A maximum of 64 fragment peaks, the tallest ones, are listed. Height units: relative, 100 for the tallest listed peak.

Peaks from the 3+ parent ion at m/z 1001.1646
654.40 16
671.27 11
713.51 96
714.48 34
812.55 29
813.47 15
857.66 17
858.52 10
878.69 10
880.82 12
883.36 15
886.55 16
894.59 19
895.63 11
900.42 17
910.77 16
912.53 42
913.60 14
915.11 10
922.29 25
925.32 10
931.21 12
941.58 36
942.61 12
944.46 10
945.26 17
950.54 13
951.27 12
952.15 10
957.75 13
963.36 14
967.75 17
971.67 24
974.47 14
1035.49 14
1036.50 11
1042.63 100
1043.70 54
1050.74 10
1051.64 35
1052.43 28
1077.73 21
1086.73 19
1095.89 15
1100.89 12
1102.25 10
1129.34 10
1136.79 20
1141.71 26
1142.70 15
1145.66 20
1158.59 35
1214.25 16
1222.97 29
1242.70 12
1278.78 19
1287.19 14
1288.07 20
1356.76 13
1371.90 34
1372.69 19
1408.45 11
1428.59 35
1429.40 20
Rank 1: SVNQEENVDSGETKQNTVTEVPRTVLQ
Conf.: 0.99
PTMs: none
Formula: C123H205N37O50
Precursor mass error: +2.8 ppm
Bond coverage: 15 of 26
Protein: Probable 26S proteasome regulatory subunit rpn3 (rpn3, O42897)
Taxon: Schizosaccharomyces pombe
Precursor neutral mass: 3000.472 Da
Termini: one end was not made by the enzyme
Stretches of unproven order: S1-V2, N3-Q4, N7-V8, D9-S10, G11-E12, T13-Q15, P22-V25
Fragment assignments:
654.40 16 none
671.27 11 none
713.51 96 y6+
714.48 34 y6+ isotope
812.55 29 y7+
813.47 15 y7+ isotope
857.66 17 y15++
858.52 10 none
878.69 10 none
880.82 12 none
883.36 15 none
886.55 16 none
894.59 19 none
895.63 11 none
900.42 17 b8+
910.77 16 none
912.53 42 none
913.60 14 none
915.11 10 none
922.29 25 none
925.32 10 none
931.21 12 b17++
941.58 36 y8+
942.61 12 y8+ isotope
944.46 10 none
945.26 17 none
950.54 13 y17++
951.27 12 none
952.15 10 none
957.75 13 none
963.36 14 none
967.75 17 none
971.67 24 b18-H2O++
974.47 14 none
1035.49 14 none
1036.50 11 none
1042.63 100 y9+
1043.70 54 y9+ isotope
1050.74 10 none
1051.64 35 y19++
1052.43 28 none
1077.73 21 none
1086.73 19 none
1095.89 15 none
1100.89 12 none
1102.25 10 none
1129.34 10 none
1136.79 20 none
1141.71 26 y10+
1142.70 15 y10+ isotope
1145.66 20 none
1158.59 35 y21++
1214.25 16 none
1222.97 29 none
1242.70 12 y11+
1278.78 19 none
1287.19 14 y23++
1288.07 20 none
1356.76 13 y12+
1371.90 34 b25++
1372.69 19 none
1408.45 11 y25++
1428.59 35 b26++
1429.40 20 none

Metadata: Organism of origin: Schizosaccharomyces pombe OY26. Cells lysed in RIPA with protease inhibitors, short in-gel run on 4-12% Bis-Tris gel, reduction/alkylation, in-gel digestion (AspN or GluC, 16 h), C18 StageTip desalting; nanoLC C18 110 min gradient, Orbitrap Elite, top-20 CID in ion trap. Sample conditions: strain: oy26; material: whole cell lysate; extract: in-gel digest with AspN. Digestion was done with Asp-N. The mass spectrometer used was LTQ Orbitrap Elite, with CID as the fragmentation method. Low-resolution MS/MS; allow 0.5 m/z on fragment masses.